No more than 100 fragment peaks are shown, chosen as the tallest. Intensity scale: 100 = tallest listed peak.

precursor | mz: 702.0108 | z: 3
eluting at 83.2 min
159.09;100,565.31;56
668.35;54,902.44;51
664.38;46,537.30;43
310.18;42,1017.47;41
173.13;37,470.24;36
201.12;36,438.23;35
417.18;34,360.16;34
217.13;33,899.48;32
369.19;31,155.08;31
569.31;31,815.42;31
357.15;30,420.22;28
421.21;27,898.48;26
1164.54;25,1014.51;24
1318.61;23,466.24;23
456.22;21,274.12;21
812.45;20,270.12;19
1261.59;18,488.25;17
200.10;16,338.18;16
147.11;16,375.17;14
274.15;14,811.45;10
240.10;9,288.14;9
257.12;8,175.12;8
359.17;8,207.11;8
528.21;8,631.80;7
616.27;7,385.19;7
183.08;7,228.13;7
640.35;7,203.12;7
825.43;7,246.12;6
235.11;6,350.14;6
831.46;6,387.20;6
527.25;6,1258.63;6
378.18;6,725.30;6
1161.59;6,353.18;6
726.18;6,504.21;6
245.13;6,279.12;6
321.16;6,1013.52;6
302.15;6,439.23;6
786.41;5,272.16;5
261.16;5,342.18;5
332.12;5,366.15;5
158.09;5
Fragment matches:
147.11 y1
155.08 int. GP
159.09 imm W
173.13 a2
200.10 int. AQ
201.12 b2
207.11 int. SF-CO
217.13 int. PF-CO
228.13 int. VQ
235.11 int. SF
245.13 int. PF
246.12 int. SW-CO
257.12 int. AQG
270.12 int. WT-H2O
272.16 int. TVA
274.12 int. SW
279.12 int. FM
288.14 int. WT
302.15 int. GPF
310.18 y2
332.12 int. FDS-H2O
350.14 int. FDS
359.17 int. MVQ
360.16 int. PFD
366.15 int. SFM
369.19 b3-H2O
378.18 int. FMV
387.20 b3
417.18 int. GPFD
420.22 y3-H2O
421.21 y3-NH3
438.23 y3
470.24 b4-H2O
488.25 b4
537.30 y4
569.31 b5-H2O
640.35 b6-H2O
668.35 y5
786.41 b7
815.42 y6
825.43 b8-H2O
902.44 y7
1017.47 y8
1164.54 y9
1261.59 y10
1318.61 y11
Likeliest peptide: LSWTVAQGPFDSFMVQYK
Confidence: 0.99
Chemical formula: C99H142N22O27S
Explained intensity: 69%
Backbone bonds with an ion: 14 of 17
Neutral mass: 2103.011 Da
Order not shown by the fragments: L1-S2, V5-Q7

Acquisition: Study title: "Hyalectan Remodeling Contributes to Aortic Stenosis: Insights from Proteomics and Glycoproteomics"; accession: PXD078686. Taxon: Homo sapiens. Recorded for this sample: material: aortic valve leaflet; extract: 4 M guanidine hydrochloride extract (core matrisome), deglycosylated. Enzymatic digestion was performed using trypsin. Spectra were acquired by HCD fragmentation; the instrument was Q Exactive HF.